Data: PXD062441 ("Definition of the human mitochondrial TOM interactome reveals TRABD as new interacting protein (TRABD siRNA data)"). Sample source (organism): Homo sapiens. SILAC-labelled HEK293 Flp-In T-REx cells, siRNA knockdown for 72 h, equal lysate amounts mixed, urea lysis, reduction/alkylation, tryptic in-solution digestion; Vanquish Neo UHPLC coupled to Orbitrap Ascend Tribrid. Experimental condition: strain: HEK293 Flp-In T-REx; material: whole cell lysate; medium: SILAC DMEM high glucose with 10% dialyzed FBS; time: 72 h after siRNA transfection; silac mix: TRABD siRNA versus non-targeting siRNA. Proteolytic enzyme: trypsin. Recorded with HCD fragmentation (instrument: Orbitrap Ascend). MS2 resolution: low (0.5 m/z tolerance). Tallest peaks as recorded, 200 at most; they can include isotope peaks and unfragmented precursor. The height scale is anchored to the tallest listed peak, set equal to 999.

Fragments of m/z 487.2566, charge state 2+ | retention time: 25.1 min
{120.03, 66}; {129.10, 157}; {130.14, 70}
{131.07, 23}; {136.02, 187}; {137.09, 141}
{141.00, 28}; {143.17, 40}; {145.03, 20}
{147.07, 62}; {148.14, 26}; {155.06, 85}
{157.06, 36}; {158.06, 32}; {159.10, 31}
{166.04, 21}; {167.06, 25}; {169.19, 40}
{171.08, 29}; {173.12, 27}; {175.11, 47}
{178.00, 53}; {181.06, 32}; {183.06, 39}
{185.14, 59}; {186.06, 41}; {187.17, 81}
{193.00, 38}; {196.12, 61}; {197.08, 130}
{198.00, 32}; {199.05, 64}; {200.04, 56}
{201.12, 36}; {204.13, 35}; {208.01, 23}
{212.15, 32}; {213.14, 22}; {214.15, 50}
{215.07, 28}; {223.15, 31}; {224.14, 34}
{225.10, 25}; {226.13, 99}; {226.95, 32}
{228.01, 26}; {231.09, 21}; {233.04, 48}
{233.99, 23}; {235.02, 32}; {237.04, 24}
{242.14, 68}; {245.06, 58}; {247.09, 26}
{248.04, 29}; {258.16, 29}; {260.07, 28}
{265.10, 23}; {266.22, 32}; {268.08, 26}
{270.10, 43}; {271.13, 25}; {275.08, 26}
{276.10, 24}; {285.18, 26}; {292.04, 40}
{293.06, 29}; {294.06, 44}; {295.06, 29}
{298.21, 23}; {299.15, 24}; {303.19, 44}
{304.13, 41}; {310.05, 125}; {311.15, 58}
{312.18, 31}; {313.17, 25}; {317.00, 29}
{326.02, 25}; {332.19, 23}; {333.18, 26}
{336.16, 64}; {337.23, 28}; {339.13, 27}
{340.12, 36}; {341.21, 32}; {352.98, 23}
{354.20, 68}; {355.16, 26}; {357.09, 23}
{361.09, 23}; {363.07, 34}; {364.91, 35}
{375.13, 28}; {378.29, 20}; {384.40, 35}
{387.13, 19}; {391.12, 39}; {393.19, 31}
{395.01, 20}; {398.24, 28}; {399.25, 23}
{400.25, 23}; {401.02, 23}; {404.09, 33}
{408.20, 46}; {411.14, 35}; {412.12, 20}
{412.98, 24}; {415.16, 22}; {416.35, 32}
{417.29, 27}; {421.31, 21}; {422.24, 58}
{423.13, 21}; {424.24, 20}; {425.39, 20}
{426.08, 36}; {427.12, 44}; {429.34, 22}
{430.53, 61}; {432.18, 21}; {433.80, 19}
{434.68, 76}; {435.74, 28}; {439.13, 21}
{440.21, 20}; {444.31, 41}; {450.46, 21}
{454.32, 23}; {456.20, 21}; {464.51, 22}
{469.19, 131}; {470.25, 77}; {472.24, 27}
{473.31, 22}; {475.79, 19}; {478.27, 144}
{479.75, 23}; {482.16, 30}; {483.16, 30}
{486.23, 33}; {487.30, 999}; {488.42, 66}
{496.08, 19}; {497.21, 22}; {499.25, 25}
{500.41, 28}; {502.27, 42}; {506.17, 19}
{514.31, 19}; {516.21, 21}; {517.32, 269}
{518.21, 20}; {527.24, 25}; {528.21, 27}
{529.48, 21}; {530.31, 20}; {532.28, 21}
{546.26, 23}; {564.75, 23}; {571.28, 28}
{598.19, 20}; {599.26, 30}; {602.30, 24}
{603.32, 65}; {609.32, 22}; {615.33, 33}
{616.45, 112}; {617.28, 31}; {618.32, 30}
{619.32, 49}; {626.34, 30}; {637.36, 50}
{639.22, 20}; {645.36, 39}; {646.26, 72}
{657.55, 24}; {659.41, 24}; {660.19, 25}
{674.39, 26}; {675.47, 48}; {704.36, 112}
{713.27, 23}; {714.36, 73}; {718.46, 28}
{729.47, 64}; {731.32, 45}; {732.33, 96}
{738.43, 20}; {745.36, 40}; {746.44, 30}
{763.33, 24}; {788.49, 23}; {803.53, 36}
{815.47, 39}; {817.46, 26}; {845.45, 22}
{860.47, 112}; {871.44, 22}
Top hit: EDLVYQAK(+8.01)
P(correct): 99%
Theoretical neutral mass: 972.5008 Da
Share of listed intensity explained: 14%
Backbone bonds with an ion: 6 of 7
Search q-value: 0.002
Order not shown by the fragments: E1-D2
Labelled peaks: 155.06 y1; 226.13 y2; 354.20 y3; 517.32 y4; 616.45 y5; 729.47 y6; 245.06 b2; 340.12 b3-H2O; 439.13 b4-H2O; 602.30 b5-H2O; 731.32 b6-NH3; 478.27 precursor-H2O++; 136.02 Imm-Y; 518.21 y4 isotope; 617.28 y5 isotope